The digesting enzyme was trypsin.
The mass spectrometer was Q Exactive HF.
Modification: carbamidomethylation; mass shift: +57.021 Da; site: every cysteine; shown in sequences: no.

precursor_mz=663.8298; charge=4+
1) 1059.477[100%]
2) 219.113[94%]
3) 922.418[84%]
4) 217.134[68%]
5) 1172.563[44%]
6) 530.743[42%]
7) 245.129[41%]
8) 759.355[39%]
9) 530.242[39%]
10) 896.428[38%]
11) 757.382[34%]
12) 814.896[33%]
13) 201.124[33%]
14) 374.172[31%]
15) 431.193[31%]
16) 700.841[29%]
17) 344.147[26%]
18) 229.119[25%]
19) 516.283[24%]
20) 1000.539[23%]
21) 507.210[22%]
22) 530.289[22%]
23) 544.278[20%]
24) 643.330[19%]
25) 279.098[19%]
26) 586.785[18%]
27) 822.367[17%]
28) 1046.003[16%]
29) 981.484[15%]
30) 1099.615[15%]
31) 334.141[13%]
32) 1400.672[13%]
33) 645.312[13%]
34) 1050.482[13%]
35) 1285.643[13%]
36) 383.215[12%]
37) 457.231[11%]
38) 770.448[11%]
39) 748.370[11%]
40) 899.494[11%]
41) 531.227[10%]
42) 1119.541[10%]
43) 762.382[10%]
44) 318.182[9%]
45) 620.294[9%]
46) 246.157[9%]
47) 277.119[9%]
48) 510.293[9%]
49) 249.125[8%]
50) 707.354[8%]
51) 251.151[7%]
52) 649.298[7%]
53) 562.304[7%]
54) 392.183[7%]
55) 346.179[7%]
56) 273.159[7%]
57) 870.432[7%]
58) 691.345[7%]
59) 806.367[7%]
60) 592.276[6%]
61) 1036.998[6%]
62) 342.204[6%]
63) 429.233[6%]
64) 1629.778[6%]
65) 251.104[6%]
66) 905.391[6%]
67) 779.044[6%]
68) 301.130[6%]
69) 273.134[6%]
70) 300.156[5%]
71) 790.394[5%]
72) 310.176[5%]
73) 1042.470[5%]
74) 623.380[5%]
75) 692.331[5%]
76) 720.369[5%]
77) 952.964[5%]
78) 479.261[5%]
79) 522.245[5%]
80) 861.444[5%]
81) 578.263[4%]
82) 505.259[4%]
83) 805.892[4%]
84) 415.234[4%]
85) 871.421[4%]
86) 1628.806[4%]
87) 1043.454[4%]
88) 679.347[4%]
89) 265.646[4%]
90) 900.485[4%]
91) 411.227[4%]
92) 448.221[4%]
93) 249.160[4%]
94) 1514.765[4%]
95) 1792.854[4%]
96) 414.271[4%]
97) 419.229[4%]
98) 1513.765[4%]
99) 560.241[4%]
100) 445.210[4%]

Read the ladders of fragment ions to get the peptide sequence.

The 4+ precursor at m/z 663.8298 corresponds to a neutral mass of 2651.290 Da.

The y ladder begins at 19.018 (water plus a proton) and is read from the C-terminus:
y2 246.157: +227.139 = maybe A + R, or L/I + N, or Q + V; order not shown
y3 383.215: +137.058 = H
y4 530.289: +147.074 = F
y5 645.312: +115.023 = D
y6 759.355: +114.043 = N
y7 922.418: +163.063 = Y
y8 1059.477: +137.059 = H
y9 1172.563: +113.086 = L/I
y10 1285.643: +113.080 = L/I
y11 1400.672: +115.029 = D
y12 1513.765: +113.093 = L/I
End of the y ladder to MH+: 1138.53 = a gap that this step does not resolve

We read the b series from the N-terminus, starting from a proton (1.007):
b2 219.113: +218.106 = maybe A + F; order not shown
b3 318.182: +99.069 = V
b4 415.234: +97.052 = P
b5 562.304: +147.070 = F
b6 691.345: +129.041 = E
b7 748.370: +57.025 = G
b8 861.444: +113.074 = L/I

The complement of y 1513.765 lies 278.10 from b 861.444: maybe D + Y, or F + M, or M + M(+15.99); order not shown

Combined: [218.106 Da]VPFEGL[278.10 Da]LDLLHYNDFH[227.139 Da]. These steps give only the mass of each gap. L = Leu or Ile.

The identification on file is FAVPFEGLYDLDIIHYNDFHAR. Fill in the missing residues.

218.106 Da is FA, whose residues add up to 218.106.
278.10 Da is YD, whose residues add up to 278.090.
227.139 Da is AR, whose residues add up to 227.138.
Total: 2651.281 Da calculated, 2651.290 Da from the precursor.

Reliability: confident, 99%
Marked peaks:
y2 246.157
y3 383.215
y4 530.289
y4 2+ 265.646
y5 645.312
y6 759.355
y7 922.418
y8 1059.477
y8 2+ 530.242
y9 1172.563
y9 2+ 586.785
y10 1285.643
y10 2+ 643.330
y11 1400.672
y11 2+ 700.841
y12 1513.765
y12 2+ 757.382
y12 3+ 505.259
y13 2+ 814.896
y14 2+ 896.428
y15 2+ 952.964
y16 2+ 981.484
y17 2+ 1046.003
y18 2+ 1119.541
y19 3+ 779.044
b2 219.113
b3 318.182
b4 415.234
b5 562.304
b6 691.345
b7 748.370
b8 861.444
y7-NH3 905.391
y11-NH3 2+ 692.331
y13-H2O 2+ 805.892
y17-H2O 2+ 1036.998
a7 720.369
internal DL-CO 201.124
internal PF-CO 217.134
internal DL 229.119
internal PF 245.129
internal FE-CO 249.125
internal YD-CO 251.104
internal IH 251.151
internal HY-CO 273.134
internal FE 277.119
internal YD 279.098
internal EGL 300.156
internal HY 301.130
internal FEG 334.141
internal LDI 342.204
internal DLD 344.147
internal PFE 374.172
internal LYD 392.183
internal PFEG 431.193
internal DLDI 457.231
internal DIIH 479.261
internal YDLD 507.210
internal PFEGL 544.278
y8 2+ 13C 530.743
y12 13C 1514.765